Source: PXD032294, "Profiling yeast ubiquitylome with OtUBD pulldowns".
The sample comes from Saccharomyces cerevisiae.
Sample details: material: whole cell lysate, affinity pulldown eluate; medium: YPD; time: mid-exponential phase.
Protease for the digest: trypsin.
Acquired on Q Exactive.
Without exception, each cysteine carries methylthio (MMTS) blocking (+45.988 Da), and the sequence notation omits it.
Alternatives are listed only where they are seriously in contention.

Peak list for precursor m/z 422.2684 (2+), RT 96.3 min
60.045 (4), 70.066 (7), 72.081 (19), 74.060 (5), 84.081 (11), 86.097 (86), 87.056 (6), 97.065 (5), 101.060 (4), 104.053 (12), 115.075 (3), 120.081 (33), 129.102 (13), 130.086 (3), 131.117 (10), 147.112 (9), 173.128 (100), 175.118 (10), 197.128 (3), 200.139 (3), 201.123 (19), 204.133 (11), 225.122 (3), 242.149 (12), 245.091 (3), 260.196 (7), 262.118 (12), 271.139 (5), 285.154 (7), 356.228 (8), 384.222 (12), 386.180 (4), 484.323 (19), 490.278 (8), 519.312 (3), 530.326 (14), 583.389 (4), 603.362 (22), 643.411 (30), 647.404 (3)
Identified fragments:
147.112 → y1+ +K
260.196 → y2+ +I
530.326 → y5+ +GNV
643.411 → y6+ +L
201.123 → b2+ +SI
129.102 → y1-H2O+
130.086 → y1-NH3+
60.045 → a1+
173.128 → a2+
271.139 → internal GNV
285.154 → internal LGN
384.222 → internal LGNV
72.081 → imm V
84.081 → imm K-NH3
86.097 → imm L/I
87.056 → imm N
Peptide call: SILGNVIK [95%]
Modified residues: none; Formula: C38H70N10O11; Mass error: -0.4 ppm; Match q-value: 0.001; Measured neutral mass: 842.522 Da